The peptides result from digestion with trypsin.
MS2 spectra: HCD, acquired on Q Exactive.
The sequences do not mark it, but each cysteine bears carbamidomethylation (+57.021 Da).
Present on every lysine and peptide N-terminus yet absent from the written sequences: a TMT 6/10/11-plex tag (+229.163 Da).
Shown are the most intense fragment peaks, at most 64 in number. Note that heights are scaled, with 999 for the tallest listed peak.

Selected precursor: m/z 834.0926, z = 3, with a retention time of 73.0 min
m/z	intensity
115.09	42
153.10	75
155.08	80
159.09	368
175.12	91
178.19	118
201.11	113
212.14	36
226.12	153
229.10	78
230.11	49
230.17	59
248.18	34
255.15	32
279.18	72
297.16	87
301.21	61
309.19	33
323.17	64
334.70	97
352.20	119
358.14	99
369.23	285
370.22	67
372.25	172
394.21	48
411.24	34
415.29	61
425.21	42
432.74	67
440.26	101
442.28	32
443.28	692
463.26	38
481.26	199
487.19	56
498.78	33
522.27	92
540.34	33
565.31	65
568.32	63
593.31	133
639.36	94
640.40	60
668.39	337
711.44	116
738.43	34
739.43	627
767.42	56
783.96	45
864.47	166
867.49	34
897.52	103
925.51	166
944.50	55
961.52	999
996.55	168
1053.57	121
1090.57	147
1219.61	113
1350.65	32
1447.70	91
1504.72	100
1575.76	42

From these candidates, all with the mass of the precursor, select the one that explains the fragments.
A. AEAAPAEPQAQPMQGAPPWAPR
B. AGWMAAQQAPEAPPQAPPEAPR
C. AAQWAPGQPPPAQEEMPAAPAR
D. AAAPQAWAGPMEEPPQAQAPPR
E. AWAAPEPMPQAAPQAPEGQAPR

Answer: D, AAAPQAWAGPMEEPPQAQAPPR. Totals of matched b and y ions: 2 for A, 2 for B, 3 for C, 25 for D and 2 for E.

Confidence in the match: 99%
Peak labels:
mz,ion
961.52,y9
443.28,b3
739.43,b6
159.09,Imm-W
668.39,b5
369.23,y3
481.26,y9++
372.25,b2
996.55,b8
864.47,y8
925.51,b7
226.12,int(PQ)
1090.57,y10
593.31,int(PPQAQA)
1053.57,b9
352.20,y3-NH3
711.44,a6
201.11,int(PM-CO)
1219.61,y11
897.52,a7
440.26,y4
1504.72,y14
358.14,int(PME)
639.36,y6
522.27,int(PPQAQ)
175.12,y1
1447.70,y13
297.16,int(APQ)
155.08,int(GP)
229.10,int(PM)
432.74,y8++
323.17,int(PPQ)
568.32,y5
415.29,a3
301.21,b1
640.40,a5
230.17,intact tag
767.42,y7
487.19,int(PMEE)
944.50,y9-NH3
394.21,int(PPQA)
425.21,int(PQAQ)
1575.76,y15
540.34,b4
255.15,y2-NH3
1350.65,y12